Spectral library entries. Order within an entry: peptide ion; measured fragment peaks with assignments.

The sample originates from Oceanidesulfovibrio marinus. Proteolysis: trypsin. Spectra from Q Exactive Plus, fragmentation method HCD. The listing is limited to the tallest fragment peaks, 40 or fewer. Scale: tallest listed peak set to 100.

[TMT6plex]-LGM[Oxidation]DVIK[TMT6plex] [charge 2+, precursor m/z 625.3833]
110.072 1
136.076 1
175.156 1
176.159 1
230.170 12 cleaved tag
239.095 2
248.181 1
282.143 1
315.259 4 a_1
343.254 6 b_1
345.259 5
376.275 8 y_1
400.276 1 b_2
447.313 1
489.359 2 y_2
544.329 2
557.875 1
588.428 5 y_3
593.384 100 parent-CH4SO++
598.339 3 b_4-CH4SO
616.379 1 parent-H2O++
617.871 2
662.338 2 b_4
672.351 2
697.408 1 b_5-CH4SO
785.436 2
810.491 1 b_6-CH4SO
843.514 2 y_6-CH4SO
1027.635 2
1028.636 4
1092.636 2
Certainty: 0.99

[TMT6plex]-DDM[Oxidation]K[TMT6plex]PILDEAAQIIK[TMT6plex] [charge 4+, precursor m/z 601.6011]
101.071 11 Imm-Q
102.055 10 Imm-E
120.081 7
200.103 15 int AQ
200.139 16
228.134 13
230.170 15 cleaved tag
245.076 14 int DE
356.749 9
376.275 90 y_1
433.297 11
442.229 9
460.223 6 b_2
482.762 34 b_4++
489.359 100 y_2
523.344 22
534.344 20
587.830 24 b_6++
634.375 8
644.372 17 b_7++
647.428 9
651.403 13
654.402 9
669.887 11
701.886 29 b_8++
713.476 8 y_4-NH3
722.440 9
730.502 10 y_4
734.408 11
766.407 44 b_9++
767.489 8
769.926 10
801.926 36 b_10++
805.445 7
837.444 23 b_11++
869.474 7
878.444 11
901.473 17 b_12++
905.469 8
949.482 21
Certainty: 0.99

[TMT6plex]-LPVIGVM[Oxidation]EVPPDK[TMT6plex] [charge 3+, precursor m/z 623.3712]
110.071 7
120.081 9
136.076 6
183.113 6
225.043 4
230.170 18 cleaved tag
239.094 8
248.180 6
259.074 12 int M[Oxidation]E-H2O
277.085 43 int M[Oxidation]E
294.681 18 y_3++
295.102 7
304.132 6 int GVM[Oxidation]
343.207 89 y_4++
343.253 13 b_1
355.243 11
376.153 8 int VM[Oxidation]E
376.275 48 y_1
404.777 21
433.174 6 int GVM[Oxidation]E
459.312 10
478.296 11
491.302 9 y_2
510.819 5
523.310 8
539.375 21 b_3
588.355 33 y_3
652.459 24 b_4
678.343 11
685.408 100 y_4
709.480 39 b_5
777.411 6
780.556 5 a_6
798.404 5
800.460 4
808.548 34 b_6
848.448 5
862.438 7
1020.630 5 b_8-CH4SO
1084.627 10 b_8
Certainty: 0.99

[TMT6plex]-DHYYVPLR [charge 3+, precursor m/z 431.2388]
110.071 5 Imm-H
112.087 3 Imm-R-NH3
116.071 3
136.076 100 Imm-Y
158.092 10 y_1-NH3
175.119 39 y_1
183.149 4 int PL-CO
193.132 6 y_3++
211.144 4 int PL
222.107 4
227.634 19
230.170 6 cleaved tag
235.144 3
241.632 10 b_2++
271.175 4 y_2-NH3
288.203 47 y_2
299.139 8 int YY-CO
309.165 5
323.163 12 b_3++
327.133 4 int YY
343.253 3
345.197 16 b_1
361.026 5
368.229 7 y_3-NH3
385.255 40 y_3
390.697 9
404.695 5 b_4++
444.302 4
454.260 12 a_2
482.255 50 b_2
484.324 18 y_4
545.349 3
573.344 34
645.320 11 b_3
647.387 19 y_5
686.431 6
702.415 5
703.411 7
808.381 3 b_4
810.450 4 y_6
Certainty: 0.99

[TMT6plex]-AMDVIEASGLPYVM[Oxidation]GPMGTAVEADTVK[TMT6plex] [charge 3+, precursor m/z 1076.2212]
230.170 12 cleaved tag
233.128 22 int PY-CO
261.123 29 int PY
263.138 15 int YV
274.187 22
360.191 23 int PYV
376.275 57 y_1
439.255 11
442.276 21
444.738 20
473.328 17
475.343 15 y_2
480.256 18
507.226 25 int PYVM[Oxidation]
514.768 12
543.278 24
547.274 17 b_3
576.392 32 y_3
610.317 11
646.342 22 b_4
691.419 20 y_4
724.385 11 y_12++
759.426 21 b_5
762.455 29 y_5
888.469 22 b_6
891.498 44 y_6
959.505 22 b_7
990.567 30 y_7
1006.008 18 y_17++
1046.538 16 b_8
1058.579 11
1061.604 29 y_8
1085.552 17 b_9-H2O
1103.560 41 b_9
1162.647 12 y_9
1188.647 13 a_10
1216.644 100 b_10
1219.670 20 y_10
1447.765 15 y_12
1504.789 20 y_13
Certainty: 0.98